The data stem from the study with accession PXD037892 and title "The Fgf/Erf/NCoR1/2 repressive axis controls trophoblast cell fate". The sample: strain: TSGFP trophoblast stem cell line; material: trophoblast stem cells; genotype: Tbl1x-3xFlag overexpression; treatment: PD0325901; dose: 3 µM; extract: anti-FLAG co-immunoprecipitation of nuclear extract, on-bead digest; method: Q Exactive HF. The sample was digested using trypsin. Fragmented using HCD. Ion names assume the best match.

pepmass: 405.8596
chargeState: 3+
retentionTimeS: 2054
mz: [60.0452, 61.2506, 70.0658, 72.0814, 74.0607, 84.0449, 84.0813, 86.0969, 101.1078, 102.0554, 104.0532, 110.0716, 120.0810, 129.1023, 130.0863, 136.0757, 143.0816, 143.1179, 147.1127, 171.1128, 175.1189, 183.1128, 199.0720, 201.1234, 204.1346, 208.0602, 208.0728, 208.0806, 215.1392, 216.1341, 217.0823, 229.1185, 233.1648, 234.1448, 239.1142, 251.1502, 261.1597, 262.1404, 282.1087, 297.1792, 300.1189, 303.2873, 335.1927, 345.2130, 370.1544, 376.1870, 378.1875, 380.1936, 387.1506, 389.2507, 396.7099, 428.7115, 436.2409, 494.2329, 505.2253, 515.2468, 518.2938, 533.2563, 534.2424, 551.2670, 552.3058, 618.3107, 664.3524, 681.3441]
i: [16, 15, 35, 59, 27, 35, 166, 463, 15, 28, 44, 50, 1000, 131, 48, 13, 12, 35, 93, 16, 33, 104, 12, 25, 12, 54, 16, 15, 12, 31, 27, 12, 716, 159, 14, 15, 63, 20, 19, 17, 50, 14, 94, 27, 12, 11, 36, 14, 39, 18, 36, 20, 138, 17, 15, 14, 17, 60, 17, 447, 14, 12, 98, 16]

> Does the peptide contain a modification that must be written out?
No, there is none to report.

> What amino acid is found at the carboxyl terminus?
Lysine, K.

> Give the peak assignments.
147.1127 y1 +K, 74.0607 y1^2, 262.1404 y2 +D, 505.2253 y4 +NE, 618.3107 y5 +I, 378.1875 y6^2 +H, 428.7115 y7^2 +T, 494.2329 y8^2 +M, 229.1185 b2 +EV, 129.1023 y1-18, 130.0863 y1-17, 102.0554 a1, 201.1234 a2, 72.0814 imm(V), 84.0449 imm(E-18), 84.0813 imm(K-17), 86.0969 imm(L/I), 101.1078 imm(K), 104.0532 imm(M), 110.0716 imm(H)

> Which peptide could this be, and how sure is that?
EVMTHINEDK
Match probability: 99%
Competing matches: none found

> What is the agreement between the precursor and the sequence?
The calculated m/z equals 405.8607; accordingly, the error equals -2.6 ppm.

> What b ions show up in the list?
b2.

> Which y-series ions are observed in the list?
y1, y2, y4, y5, y6, y7 and y8.

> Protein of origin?
Protein ECT2 (Ect2, Q07139), residues 633 to 642.